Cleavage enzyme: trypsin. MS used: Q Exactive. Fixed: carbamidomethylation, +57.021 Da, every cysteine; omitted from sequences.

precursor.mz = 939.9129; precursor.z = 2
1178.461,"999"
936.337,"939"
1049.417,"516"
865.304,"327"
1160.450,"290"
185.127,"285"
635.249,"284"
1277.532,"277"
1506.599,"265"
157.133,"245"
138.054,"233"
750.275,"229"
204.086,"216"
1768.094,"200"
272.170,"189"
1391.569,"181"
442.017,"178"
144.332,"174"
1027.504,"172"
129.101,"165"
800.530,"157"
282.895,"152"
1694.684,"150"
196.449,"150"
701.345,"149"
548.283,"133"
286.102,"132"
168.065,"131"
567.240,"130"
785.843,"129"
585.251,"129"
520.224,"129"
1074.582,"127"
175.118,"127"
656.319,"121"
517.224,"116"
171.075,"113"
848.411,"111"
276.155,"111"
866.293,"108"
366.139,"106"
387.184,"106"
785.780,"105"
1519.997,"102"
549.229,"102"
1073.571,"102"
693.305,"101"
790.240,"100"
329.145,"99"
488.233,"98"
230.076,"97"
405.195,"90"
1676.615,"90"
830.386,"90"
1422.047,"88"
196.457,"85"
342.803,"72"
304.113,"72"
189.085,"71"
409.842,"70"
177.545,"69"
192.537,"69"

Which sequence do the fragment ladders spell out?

For precursor m/z 939.9129 and charge 2+: neutral mass 1877.811 Da.

y ladder as read from the C-terminus, with water plus a proton (19.018) as the base:
y2 276.155: +257.137 = a mass that would fit E + K, or R + T
y3 405.195: +129.040 = E
y4 520.224: +115.029 = D
y5 635.249: +115.025 = D
y6 750.275: +115.026 = D
y7 865.304: +115.029 = D
y8 936.337: +71.033 = A
y9 1049.417: +113.080 = L/I
y10 1178.461: +129.044 = E
y11 1277.532: +99.071 = V
y12 1391.569: +114.037 = N
y13 1506.599: +115.030 = D
y15 1694.684: +188.085 = a mass that would fit S + T
Subtract the last y ion from the whole peptide (MH+): 184.13 = a mass that would fit A + L/I

b series, N-terminal residue first, counted from a proton (1.007):
b2 185.127: +184.120 = a mass that would fit A + L/I
b ion 488.233: +303.106 = an open gap
b ion 701.345: +213.112 = a mass that would fit G + R, or N + V
b ion 830.386: +129.041 = E

These steps get as far as <184.120><188.085>DNVELADDDDE<257.137>, leaving the gaps open. Mass does not tell L from I, so L stands for either.

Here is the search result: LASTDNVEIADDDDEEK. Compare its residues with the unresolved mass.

184.120 = LA (calculated 184.121)
188.085 = ST (calculated 188.080)
257.137 = EK (calculated 257.138)
The peptide's calculated mass is 1877.801 Da.

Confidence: good, 90%
Interpreted peaks:
276.155: y2
405.195: y3
520.224: y4
635.249: y5
750.275: y6
865.304: y7
936.337: y8
1049.417: y9
1178.461: y10
1277.532: y11
1391.569: y12
1506.599: y13
1694.684: y15
185.127: b2
488.233: b5
701.345: b7
830.386: b8
129.101: y1-H2O
387.184: y3-H2O
1160.450: y10-H2O
585.251: b6-NH3
157.133: a2
171.075: internal ST-H2O
189.085: internal ST
230.076: internal DN
286.102: internal STD-H2O
304.113: internal STD
329.145: internal DNV